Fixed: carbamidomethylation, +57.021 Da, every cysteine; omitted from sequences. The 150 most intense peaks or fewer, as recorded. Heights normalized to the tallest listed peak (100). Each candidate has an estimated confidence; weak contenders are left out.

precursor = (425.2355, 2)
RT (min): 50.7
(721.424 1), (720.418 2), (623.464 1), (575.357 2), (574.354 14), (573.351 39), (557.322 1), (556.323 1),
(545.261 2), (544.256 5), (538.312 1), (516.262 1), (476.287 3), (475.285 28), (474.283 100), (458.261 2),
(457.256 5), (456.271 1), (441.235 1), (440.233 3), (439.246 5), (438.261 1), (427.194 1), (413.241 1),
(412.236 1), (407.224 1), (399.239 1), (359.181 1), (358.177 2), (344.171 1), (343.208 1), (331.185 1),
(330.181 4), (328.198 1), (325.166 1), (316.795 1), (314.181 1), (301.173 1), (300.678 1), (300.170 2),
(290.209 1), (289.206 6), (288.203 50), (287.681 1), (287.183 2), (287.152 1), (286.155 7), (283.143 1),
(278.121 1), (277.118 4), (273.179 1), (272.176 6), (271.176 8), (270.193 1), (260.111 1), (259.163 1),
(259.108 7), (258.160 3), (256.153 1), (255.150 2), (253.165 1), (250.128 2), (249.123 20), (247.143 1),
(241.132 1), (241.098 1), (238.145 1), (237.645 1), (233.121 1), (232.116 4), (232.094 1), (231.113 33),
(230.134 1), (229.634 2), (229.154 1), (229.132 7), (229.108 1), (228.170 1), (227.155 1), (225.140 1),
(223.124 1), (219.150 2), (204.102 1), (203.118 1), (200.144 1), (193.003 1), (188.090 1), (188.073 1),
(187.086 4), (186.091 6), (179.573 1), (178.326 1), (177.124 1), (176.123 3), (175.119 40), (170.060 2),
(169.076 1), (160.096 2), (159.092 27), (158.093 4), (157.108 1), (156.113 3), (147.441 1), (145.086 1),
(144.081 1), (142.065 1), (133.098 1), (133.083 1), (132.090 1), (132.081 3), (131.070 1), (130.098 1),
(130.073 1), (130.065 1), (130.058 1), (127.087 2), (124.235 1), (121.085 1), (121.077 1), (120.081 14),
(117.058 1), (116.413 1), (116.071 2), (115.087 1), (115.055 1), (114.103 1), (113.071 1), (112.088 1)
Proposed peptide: EFVWLR
Confidence in the match: near certain, 99%
Modifications: none | Error: +2.3 ppm | Share of listed intensity explained: 80% | Cleavages seen: 5 of 5 | Observed mass: 848.456 Da
What each peak is:
* 112.088 = R-NH3 immonium
* 120.081 = F immonium
* 121.085 = F immonium 13C
* 157.108 = y1-H2O
* 158.093 = y1-NH3
* 159.092 = W immonium
* 160.096 = W immonium 13C
* 175.119 = y1
* 176.123 = y1 13C
* 177.124 = y1 13C2
* 219.150 = internal-FV-CO
* 247.143 = internal-FV
* 249.123 = a2
* 250.128 = a2 13C
* 258.160 = internal-VW-CO
* 259.108 = b2-H2O
* 259.163 = internal-VW-CO 13C
* 260.111 = b2-H2O 13C
* 270.193 = y2-H2O
* 271.176 = y2-NH3
* 272.176 = internal-WL-CO
* 273.179 = internal-WL-CO 13C
* 277.118 = b2
* 278.121 = b2 13C
* 286.155 = internal-VW
* 287.183 = y4^2
* 288.203 = y2
* 289.206 = y2 13C
* 290.209 = y2 13C2
* 300.170 = internal-WL
* 301.173 = internal-WL 13C
* 358.177 = b3-H2O
* 359.181 = b3-H2O 13C
* 399.239 = internal-VWL
* 456.271 = y3-H2O
* 457.256 = y3-NH3
* 458.261 = y3-NH3 13C
* 474.283 = y3
* 475.285 = y3 13C
* 476.287 = y3 13C2
* 544.256 = b4-H2O
* 545.261 = b4-H2O 13C
* 556.323 = y4-NH3
* 557.322 = y4-NH3 13C
* 573.351 = y4
* 574.354 = y4 13C
* 575.357 = y4 13C2
* 720.418 = y5
* 721.424 = y5 13C

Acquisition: Sample from Homo sapiens. Proteolysis was carried out with trypsin. Fragmentation was done with HCD.